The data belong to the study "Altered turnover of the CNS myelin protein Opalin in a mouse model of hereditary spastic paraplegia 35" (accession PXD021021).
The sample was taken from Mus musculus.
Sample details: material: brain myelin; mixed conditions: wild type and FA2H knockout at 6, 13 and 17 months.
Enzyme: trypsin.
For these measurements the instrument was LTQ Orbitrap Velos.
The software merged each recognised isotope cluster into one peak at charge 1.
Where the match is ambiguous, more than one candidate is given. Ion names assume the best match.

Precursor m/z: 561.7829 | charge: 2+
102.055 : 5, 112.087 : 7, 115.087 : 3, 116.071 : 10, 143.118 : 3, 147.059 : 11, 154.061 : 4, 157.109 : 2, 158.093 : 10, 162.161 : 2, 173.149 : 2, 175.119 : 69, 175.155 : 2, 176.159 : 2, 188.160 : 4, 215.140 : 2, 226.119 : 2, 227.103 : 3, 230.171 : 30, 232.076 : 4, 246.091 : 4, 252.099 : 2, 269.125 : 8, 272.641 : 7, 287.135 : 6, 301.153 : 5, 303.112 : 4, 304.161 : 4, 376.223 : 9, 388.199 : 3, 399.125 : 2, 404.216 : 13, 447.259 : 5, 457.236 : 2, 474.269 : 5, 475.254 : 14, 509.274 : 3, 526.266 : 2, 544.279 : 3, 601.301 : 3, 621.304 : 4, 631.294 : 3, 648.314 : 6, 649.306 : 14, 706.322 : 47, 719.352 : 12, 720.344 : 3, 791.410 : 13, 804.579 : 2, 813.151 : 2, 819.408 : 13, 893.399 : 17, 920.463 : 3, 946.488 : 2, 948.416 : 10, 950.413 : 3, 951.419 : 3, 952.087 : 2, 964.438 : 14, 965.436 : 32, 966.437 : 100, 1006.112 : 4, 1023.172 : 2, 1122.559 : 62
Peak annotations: 175.119 y1+ +R, 304.161 y2+ +E, 474.269 y4+ +GI, 648.314 y5+ +C[+71.0371], 719.352 y6+ +A, 404.216 b1+ +[+229.1629]-C[+71.0371], 475.254 b2+ +A, 649.306 b3+ +C[+71.0371], 706.322 b4+ +G, 819.408 b5+ +I, 157.109 y1-H2O+, 158.093 y1-NH3+, 287.135 y2-NH3+, 631.294 b3-H2O+, 376.223 a1+, 447.259 a2+, 621.304 a3+, 791.410 a5+, 1122.559 prec+, 303.112 internal AC[+71.0371]G, 102.055 E immonium, 112.087 R-NH3 immonium, 230.171 cleaved tag
Call: [+229.1629]-C[+71.0371]AC[+71.0371]GIER
Est. probability: 0.99
Elemental formula: C42[13C]4H80N13[15N]O14S2 | Theoretical neutral mass: 1121.5524 Da | Precursor error: -1.1 ppm | Bond coverage: 6 of 6 | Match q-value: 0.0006 | Organism: Mus musculus